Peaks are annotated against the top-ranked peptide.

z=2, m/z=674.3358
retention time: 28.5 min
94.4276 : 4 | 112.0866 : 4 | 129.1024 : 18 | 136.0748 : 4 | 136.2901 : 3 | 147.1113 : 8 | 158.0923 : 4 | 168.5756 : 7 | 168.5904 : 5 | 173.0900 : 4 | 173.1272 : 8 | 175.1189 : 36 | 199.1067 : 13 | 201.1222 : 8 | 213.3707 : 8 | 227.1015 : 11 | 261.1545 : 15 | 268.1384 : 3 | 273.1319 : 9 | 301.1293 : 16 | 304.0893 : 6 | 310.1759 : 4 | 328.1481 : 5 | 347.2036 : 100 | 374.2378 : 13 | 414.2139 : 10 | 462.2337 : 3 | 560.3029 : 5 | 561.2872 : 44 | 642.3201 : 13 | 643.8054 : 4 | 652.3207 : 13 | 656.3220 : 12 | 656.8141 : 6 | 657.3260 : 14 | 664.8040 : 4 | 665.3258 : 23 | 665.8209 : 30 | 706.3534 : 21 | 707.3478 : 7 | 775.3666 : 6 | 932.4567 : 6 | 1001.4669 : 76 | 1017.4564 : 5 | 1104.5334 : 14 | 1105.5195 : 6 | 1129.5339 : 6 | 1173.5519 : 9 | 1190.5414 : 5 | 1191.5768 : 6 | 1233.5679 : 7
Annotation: 175.1189: y(1) +R; 347.2036: y(3) +AT; 462.2337: y(4) +D; 706.3534: y(6) +PF; 561.2872: y(10)(2+); 227.1015: b(2) +PE; 328.1481: b(3) +T; 642.3201: b(6) +ASR; 1001.4669: b(9) +PFD; 1173.5519: b(11) +AT; 158.0923: y(1)-NH3; 932.4567: y(8)-NH3; 1104.5334: y(10)-NH3; 199.1067: a(2); 665.3258: parent-H2O(2+); 665.8209: parent-NH3(2+); 173.0900: int(TA); 112.0866: R-NH3 immonium
Peptide call: PETASRPFDATR
Chance of being right: 99%
Formula: C57H90N18O20 | Mass error: -0.6 ppm | Explained intensity: 62% | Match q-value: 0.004 | Neutral mass: 1346.657 Da | Termini: one end was not made by the enzyme | Order not shown by the fragments: P1-E2, A4-R6, P7-F8, A10-T11

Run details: The sample analysed here came from Maribacter sp. MAR_2009_72. Experimental condition: strain: MAR_2009_72 (DSM 29384); material: cells; medium: HaHa_100V with 0.3 g/L casamino acids; treatment: galactose; dose: 2 g/L; time: harvest at OD600 0.25. Protein digestion was performed with trypsin. The instrument was Q Exactive HF, and the fragmentation method was HCD.